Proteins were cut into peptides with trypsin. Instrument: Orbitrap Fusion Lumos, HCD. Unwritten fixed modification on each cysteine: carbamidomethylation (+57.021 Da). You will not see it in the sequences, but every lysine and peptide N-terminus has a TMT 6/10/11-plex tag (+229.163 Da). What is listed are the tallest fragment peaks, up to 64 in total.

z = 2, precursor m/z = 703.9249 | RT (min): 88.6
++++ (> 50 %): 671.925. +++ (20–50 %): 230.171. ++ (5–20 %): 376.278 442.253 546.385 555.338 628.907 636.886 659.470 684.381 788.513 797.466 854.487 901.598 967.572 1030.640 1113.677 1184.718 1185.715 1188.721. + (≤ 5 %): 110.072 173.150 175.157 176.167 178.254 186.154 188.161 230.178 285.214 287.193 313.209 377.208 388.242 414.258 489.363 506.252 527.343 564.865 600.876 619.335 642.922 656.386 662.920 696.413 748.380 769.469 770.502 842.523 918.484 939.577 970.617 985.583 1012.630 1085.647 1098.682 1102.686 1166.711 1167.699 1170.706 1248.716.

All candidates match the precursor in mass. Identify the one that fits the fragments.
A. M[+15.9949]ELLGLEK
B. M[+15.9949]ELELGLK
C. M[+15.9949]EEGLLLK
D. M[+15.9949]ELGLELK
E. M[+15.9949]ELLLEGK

Selected: B, M[+15.9949]ELELGLK. Per candidate, the matched b and y ions number 7 for A, 12 for B, 7 for C, 9 for D and 7 for E.

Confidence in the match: 99%
Peak assignments: [(671.925, "precursor-CH4SO++"), (230.171, "cleaved tag"), (684.381, "b4-CH4SO+"), (546.385, "y3+"), (376.278, "y1+"), (659.470, "y4+"), (854.487, "b6-CH4SO+"), (442.253, "b2-CH4SO+"), (797.466, "b5-CH4SO+"), (901.598, "y6+"), (555.338, "b3-CH4SO+"), (788.513, "y5+"), (967.572, "b7-CH4SO+"), (1030.640, "y7+"), (489.363, "y2+"), (748.380, "b4+"), (506.252, "b2+"), (770.502, "y5-H2O+"), (377.208, "b1+"), (1012.630, "y7-H2O+"), (918.484, "b6+"), (619.335, "b3+")]